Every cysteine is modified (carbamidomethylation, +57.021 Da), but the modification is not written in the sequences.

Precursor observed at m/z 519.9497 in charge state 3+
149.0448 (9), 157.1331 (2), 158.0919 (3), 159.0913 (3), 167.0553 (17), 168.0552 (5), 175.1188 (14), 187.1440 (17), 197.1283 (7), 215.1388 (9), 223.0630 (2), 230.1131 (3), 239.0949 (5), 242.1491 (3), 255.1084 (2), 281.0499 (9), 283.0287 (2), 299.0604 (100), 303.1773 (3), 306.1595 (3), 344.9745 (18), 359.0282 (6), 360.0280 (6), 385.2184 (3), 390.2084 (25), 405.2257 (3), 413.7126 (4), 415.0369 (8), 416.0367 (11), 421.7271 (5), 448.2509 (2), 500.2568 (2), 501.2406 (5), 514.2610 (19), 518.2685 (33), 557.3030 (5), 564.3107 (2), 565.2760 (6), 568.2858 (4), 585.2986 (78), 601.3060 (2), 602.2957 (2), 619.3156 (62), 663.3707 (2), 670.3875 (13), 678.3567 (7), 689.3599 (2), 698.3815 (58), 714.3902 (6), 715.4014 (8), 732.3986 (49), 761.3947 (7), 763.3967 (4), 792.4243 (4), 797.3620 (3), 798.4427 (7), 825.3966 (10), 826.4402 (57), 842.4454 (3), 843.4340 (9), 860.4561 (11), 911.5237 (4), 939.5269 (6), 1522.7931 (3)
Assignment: DRIEALQLTQSQR
Match confidence: 99%
Other contenders: none close
Mods: none
Monoisotopic mass: 1556.8271 Da
Error: +0.1 ppm
Backbone bonds with an ion: 10 of 12
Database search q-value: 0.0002
Organism: Caenorhabditis elegans
Residues the ladder does not order: D1-I3
Labelled peaks: 158.0919: y1-17, 175.1188: y1, 187.1440: int LT-28, 197.1283: int LT-18, 215.1388: int LT, 230.1131: int TQ, 242.1491: int LQ, 255.1084: b2-17, 303.1773: y2, 385.2184: b3, 390.2084: y3, 421.7271: y7-18(2+), 500.2568: y4-18, 501.2406: y4-17, 514.2610: b4, 518.2685: y4, 557.3030: a5, 585.2986: b5, 601.3060: y5-18, 619.3156: y5, 670.3875: a6, 698.3815: b6, 714.3902: y6-18, 732.3986: y6, 798.4427: a7, 826.4402: b7, 842.4454: y7-18, 843.4340: y7-17, 860.4561: y7, 911.5237: a8, 939.5269: b8

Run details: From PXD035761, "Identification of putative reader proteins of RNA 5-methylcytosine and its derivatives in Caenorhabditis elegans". The sample was sourced from Caenorhabditis elegans. The protein sample was treated with trypsin for digestion. Acquisition instrument: Q Exactive. Charge deconvolution was applied to those fragments whose charge was readable.